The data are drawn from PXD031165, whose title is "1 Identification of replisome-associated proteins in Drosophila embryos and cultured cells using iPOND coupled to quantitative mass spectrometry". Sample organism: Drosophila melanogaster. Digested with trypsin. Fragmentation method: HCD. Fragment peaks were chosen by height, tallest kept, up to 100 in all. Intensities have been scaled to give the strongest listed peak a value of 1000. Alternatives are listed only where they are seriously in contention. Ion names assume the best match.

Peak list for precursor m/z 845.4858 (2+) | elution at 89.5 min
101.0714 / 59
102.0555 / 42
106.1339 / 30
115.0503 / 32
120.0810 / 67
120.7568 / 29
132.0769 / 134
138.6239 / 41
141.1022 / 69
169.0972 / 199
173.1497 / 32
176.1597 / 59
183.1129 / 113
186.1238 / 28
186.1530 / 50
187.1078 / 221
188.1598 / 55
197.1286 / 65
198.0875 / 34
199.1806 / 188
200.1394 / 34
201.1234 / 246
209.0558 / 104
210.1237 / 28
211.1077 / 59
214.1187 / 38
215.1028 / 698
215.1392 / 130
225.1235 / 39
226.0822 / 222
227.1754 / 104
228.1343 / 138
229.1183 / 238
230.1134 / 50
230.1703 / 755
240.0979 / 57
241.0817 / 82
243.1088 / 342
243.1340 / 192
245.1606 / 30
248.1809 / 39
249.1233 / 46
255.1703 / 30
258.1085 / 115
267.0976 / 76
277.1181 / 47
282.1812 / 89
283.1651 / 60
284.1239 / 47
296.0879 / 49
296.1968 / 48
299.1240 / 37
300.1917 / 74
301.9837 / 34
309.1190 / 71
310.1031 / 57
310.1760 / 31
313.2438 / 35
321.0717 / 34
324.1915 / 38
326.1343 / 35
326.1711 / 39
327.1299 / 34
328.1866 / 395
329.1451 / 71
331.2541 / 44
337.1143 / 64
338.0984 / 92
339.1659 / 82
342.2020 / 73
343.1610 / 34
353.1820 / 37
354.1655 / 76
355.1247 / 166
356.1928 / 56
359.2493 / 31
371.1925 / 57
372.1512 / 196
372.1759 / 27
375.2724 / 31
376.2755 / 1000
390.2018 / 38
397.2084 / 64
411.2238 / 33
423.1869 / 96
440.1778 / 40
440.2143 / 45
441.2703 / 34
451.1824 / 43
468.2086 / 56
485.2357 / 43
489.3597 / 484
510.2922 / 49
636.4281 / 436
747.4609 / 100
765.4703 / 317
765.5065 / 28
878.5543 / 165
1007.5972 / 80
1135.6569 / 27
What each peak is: {"101.0714": "immonium Q", "102.0555": "immonium E", "120.0810": "immonium F", "187.1078": "a2", "215.1028": "b2", "230.1703": "tag ion", "300.1917": "a3", "310.1760": "b3-H2O", "328.1866": "b3", "342.2020": "int DLL", "353.1820": "int QEI-H2O", "354.1655": "int EIE-H2O", "356.1928": "int LNQ", "359.2493": "y1-NH3", "371.1925": "int QEI", "372.1512": "int NQE", "372.1759": "int EIE", "376.2755": "y1", "390.2018": "int IEF", "441.2703": "b4", "485.2357": "int LNQE", "489.3597": "y2", "636.4281": "y3", "747.4609": "y4-H2O", "765.4703": "y4", "878.5543": "y5", "1007.5972": "y6", "1135.6569": "y7"}
Top hit: VDLLNQEIEFLK[TMT6plex], probability 0.99
Modified residues: a TMT 6/10/11-plex tag on K12 | Chemical formula: C75[13C]4H129N16[15N]O23 | Theoretical neutral mass: 1688.9552 Da | Precursor mass error: +1.1 ppm | Intensity explained: 51% | Cleavages seen: 10 of 11 | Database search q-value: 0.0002 | From protein: Keratin, type II cytoskeletal 2 epidermal (KRT2, P35908) | Protein's organism: Homo sapiens | Observed mass: 1688.957 Da | Residues whose order the peaks leave open: V1-D2